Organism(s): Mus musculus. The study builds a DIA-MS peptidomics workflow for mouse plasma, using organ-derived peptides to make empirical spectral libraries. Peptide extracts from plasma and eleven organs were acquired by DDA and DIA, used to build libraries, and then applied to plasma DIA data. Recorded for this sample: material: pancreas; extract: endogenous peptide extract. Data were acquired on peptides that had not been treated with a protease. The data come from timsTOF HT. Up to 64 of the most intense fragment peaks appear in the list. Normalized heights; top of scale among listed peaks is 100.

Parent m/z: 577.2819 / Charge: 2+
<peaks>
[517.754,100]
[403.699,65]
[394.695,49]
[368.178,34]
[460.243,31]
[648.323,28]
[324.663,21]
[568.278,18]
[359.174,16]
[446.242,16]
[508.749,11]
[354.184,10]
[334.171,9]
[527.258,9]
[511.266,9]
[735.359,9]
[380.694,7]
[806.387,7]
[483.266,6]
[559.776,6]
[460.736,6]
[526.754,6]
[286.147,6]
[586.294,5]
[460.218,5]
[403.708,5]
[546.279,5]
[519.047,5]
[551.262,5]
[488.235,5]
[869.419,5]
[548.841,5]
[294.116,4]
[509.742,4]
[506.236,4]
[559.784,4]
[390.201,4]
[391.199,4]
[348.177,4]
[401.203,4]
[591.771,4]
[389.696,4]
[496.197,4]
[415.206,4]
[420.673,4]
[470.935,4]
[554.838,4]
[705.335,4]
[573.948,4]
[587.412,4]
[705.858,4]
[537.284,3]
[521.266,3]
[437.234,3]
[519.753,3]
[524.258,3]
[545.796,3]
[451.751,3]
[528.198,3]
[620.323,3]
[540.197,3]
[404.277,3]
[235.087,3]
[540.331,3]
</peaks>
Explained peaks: y3 (348.177) | y5 (506.236) | b2 (286.147) | b5 (511.266) | b6 (648.323) | b6²⁺ (324.663) | b7 (735.359) | b7²⁺ (368.178) | b8 (806.387) | b8²⁺ (403.699) | b9²⁺ (460.243) | b10²⁺ (517.754) | y4-H2O (401.203) | y5-H2O (488.235) | b7-H2O²⁺ (359.174) | b8-H2O²⁺ (394.695) | b10-H2O²⁺ (508.749) | a5 (483.266) | a6 (620.323) | precursor-H2O²⁺ (568.278)
Sequences that fit:
* REPGAHSALDT (prob. 99%)
Modifications: none
Elemental formula: C47H76N16O18
Monoisotopic mass: 1152.5523 Da
Error: -2.7 ppm
Matched intensity: 67%
Backbone bonds with an ion: 7 of 10
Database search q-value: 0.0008
From protein: Secretogranin-1 (Chgb, P16014)
Residues: 422-432
Organism: Mus musculus
Stretches of unproven order: R1-E2, P3-A5